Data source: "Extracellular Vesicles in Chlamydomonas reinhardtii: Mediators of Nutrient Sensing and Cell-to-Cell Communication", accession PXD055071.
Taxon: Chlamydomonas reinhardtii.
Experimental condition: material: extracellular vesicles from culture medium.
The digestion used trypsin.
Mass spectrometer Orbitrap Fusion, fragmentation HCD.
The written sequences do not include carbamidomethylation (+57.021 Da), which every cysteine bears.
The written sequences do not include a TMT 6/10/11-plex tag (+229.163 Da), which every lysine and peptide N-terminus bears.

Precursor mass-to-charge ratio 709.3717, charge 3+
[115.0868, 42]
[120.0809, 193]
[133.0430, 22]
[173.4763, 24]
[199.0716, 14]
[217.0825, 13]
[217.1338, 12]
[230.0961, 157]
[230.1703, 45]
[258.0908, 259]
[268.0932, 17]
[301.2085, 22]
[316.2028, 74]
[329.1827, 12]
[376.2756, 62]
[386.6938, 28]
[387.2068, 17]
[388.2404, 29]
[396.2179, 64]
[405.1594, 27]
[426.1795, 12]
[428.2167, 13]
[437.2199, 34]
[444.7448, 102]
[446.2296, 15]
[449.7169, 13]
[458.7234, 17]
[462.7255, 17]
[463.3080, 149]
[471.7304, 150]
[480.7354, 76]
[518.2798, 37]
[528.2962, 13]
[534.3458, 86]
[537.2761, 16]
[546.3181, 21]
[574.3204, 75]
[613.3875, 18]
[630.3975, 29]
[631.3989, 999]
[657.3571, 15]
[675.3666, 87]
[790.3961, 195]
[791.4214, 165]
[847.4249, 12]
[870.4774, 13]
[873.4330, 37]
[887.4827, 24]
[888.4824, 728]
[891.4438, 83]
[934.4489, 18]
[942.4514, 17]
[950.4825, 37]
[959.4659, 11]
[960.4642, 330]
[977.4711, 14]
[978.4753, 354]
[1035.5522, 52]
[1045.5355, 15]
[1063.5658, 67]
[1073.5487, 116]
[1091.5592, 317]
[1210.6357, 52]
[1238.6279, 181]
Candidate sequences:
1) ASWTDTSLFPCPASK: 0.99
Modifications: only the fixed ones; Molecular formula: C90[13C]8H150N20[15N]2O28S; Calculated monoisotopic mass: 2125.0920 Da; Intensity explained: 86%; Backbone bonds with an ion: 14 of 14; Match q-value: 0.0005; Protein: Pherophorin domain-containing protein (CHLRE_07g330750v5, A0A2K3DJV6); Precursor neutral mass: 2125.093 Da
What each peak is:
ion	m/z
imm. F	120.0809
imm. C(cam)	133.0430
int TD-H2O	199.0716
int TD	217.0825
int PC-CO	230.0961
tag ion	230.1703
int PC	258.0908
b1	301.2085
y4²⁺	316.2028
y1	376.2756
b2	388.2404
y5²⁺	396.2179
int FPC	405.1594
int PCPA	426.1795
y6²⁺	444.7448
y2	463.3080
y7²⁺	518.2798
y3	534.3458
b3	574.3204
y4-H2O	613.3875
y4	631.3989
b4-H2O	657.3571
b4	675.3666
b5	790.3961
y6-H2O	870.4774
b6-H2O	873.4330
y6	888.4824
b6	891.4438
a7	950.4825
b7-H2O	960.4642
b7	978.4753
y7	1035.5522
a8	1063.5658
b8-H2O	1073.5487
b8	1091.5592
a9	1210.6357
b9	1238.6279